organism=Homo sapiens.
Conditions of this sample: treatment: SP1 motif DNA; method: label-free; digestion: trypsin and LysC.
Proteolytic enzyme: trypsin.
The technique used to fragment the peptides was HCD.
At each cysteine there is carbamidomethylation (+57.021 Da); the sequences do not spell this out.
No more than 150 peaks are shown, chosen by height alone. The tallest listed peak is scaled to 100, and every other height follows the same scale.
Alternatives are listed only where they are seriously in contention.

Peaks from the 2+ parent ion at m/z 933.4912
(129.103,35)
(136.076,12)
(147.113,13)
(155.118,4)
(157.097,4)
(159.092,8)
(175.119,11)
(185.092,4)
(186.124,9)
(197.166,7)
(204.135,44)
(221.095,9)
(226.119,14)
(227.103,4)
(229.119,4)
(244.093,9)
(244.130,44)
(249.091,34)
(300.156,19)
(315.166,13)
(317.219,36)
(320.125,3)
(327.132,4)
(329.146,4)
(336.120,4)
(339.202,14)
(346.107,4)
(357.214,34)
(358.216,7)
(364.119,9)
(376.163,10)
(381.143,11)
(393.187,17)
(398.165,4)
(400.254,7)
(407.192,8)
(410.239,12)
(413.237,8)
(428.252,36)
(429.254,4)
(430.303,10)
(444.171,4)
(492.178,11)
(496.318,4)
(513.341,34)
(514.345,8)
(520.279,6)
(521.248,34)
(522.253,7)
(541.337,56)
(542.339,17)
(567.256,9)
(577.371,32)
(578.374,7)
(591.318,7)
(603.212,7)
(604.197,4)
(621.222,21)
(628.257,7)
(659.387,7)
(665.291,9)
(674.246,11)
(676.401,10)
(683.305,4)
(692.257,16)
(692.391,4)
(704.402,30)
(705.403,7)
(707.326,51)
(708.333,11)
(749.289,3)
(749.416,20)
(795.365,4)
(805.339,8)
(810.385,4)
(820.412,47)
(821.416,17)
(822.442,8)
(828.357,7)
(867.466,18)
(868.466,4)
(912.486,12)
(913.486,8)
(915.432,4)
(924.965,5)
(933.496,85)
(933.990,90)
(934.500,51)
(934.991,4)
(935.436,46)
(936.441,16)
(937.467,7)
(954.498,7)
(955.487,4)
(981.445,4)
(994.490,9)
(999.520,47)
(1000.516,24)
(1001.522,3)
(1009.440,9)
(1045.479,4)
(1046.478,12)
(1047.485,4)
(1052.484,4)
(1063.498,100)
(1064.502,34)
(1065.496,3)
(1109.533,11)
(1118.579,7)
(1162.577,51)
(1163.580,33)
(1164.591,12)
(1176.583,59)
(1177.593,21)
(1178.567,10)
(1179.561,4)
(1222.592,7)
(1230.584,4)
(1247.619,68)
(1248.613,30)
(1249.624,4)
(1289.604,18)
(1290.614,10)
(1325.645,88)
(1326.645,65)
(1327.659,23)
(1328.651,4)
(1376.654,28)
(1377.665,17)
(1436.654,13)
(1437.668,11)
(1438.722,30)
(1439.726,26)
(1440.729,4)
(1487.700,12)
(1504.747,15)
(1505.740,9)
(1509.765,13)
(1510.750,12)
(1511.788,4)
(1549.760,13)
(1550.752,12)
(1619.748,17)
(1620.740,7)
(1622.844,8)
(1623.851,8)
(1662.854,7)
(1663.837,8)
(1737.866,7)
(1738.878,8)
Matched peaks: parent^2+ isotope = 933.990; y11 = 1325.645; parent^2+ = 933.496; y11 isotope = 1326.645; b5 = 541.337; y10 = 1162.577; parent^2+ 2nd isotope = 934.500; y9 = 999.520; b2 = 244.130; y2 = 204.135; b4 = 428.252; y3 = 317.219; y1-H2O = 129.103; b3 = 357.214; a5 = 513.341; y10 isotope = 1163.580; y5 = 577.371; y12 = 1438.722; b6 = 704.402; y12 isotope = 1439.726; y9 isotope = 1000.516; y11 2nd isotope = 1327.659; y7 = 749.416; internal DLA = 300.156; b7 = 867.466; b11 = 1289.604; b5 isotope = 542.339; b2-H2O = 226.119; b3-H2O = 339.202; y13 = 1509.765; b13 = 1549.760; y1 = 147.113; imm Y = 136.076; y8 = 912.486; y10 2nd isotope = 1164.591; b13 isotope = 1550.752; b4-H2O = 410.239; y4 = 430.303; a6 = 676.401; b11 isotope = 1290.614; y2-H2O = 186.124; y15 isotope = 1738.878; y14 isotope = 1623.851; a5 isotope = 514.345; internal DLAI = 413.237; y14 = 1622.844; y8 isotope = 913.486; a4 = 400.254; y15 = 1737.866; b8-NH3 = 937.467; b14 = 1662.854; b6 isotope = 705.403; y5 isotope = 578.374; b8 = 954.498; b3 isotope = 358.216; parent-NH3^2+ = 924.965; b4 isotope = 429.254; y6 = 692.391; internal YGD = 336.120; b2-NH3 = 227.103; b7 isotope = 868.466; internal YY = 327.132; internal DL = 229.119; y12 2nd isotope = 1440.729; internal GDF = 320.125; y9 2nd isotope = 1001.522
Rank 1: KDLAIYYSYGDFLLGK 0.99
Modifications: none
Elemental formula: C90H132N18O25
Calculated monoisotopic mass: 1864.9611 Da
Bond coverage: 15 of 15
Protein match: 28S rRNA (cytosine(4447)-C(5))-methyltransferase (NOP2, P46087)
Residues: 272-287
Species: Homo sapiens